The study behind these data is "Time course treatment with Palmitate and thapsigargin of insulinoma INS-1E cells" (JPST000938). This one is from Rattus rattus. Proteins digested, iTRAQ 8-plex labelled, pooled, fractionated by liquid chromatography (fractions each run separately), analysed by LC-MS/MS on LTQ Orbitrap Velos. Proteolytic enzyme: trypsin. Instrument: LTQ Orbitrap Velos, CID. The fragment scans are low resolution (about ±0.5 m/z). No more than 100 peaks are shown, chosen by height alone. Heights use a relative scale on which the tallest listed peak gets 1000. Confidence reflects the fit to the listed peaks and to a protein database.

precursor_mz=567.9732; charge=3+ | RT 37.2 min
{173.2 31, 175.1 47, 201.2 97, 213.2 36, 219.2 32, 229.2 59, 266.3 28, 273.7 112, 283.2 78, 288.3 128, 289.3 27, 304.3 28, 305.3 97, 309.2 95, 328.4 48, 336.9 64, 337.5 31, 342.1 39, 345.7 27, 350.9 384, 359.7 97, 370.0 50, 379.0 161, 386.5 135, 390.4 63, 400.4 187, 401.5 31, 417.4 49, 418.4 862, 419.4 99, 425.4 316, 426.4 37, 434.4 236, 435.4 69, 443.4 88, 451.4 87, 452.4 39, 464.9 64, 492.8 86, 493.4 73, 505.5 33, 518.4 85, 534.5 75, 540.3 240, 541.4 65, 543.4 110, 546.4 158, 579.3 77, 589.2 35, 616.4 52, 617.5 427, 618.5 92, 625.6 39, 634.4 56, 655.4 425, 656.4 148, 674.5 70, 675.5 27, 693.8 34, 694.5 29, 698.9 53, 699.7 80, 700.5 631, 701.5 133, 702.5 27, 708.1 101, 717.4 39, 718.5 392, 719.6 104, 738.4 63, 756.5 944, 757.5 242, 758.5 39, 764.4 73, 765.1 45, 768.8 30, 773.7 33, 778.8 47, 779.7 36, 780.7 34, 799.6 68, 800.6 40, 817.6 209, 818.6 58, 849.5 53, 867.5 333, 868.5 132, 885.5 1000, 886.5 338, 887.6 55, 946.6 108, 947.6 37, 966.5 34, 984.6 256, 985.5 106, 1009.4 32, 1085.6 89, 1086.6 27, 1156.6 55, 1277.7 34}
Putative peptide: (+304.21)-LQATVETDDHIR
Est. probability: 99%
Alternatives: n/a
Modifications: an iTRAQ 8-plex tag on the N-terminus
Precursor mass error: -1.3 ppm
Intensity explained: 69%
Cleavages seen: 11 of 11
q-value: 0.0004
Order taken from the database: none
Ions assigned: 175.1 -> y1, 213.2 -> y3^2, 288.3 -> y2, 379.0 -> y6^2, 386.5 -> y10^3, 390.4 -> a1, 418.4 -> b1, 419.4 -> b1 iso1, 425.4 -> y3, 426.4 -> y3 iso1, 434.4 -> y7-H2O^2, 443.4 -> y7^2, 492.8 -> y8^2, 518.4 -> a2, 540.3 -> y4, 541.4 -> y4 iso1, 543.4 -> y9^2, 546.4 -> b2, 617.5 -> b3, 618.5 -> b3 iso1, 655.4 -> y5, 656.4 -> y5 iso1, 700.5 -> b4-H2O, 708.1 -> b10^2, 718.5 -> b4, 719.6 -> b4 iso1, 756.5 -> y6, 757.5 -> y6 iso1, 799.6 -> b5-H2O, 817.6 -> b5, 818.6 -> b5 iso1, 885.5 -> y7, 886.5 -> y7 iso1, 946.6 -> b6, 947.6 -> b6 iso1, 984.6 -> y8, 985.5 -> y8 iso1, 1085.6 -> y9, 1086.6 -> y9 iso1, 1156.6 -> y10, 1277.7 -> b9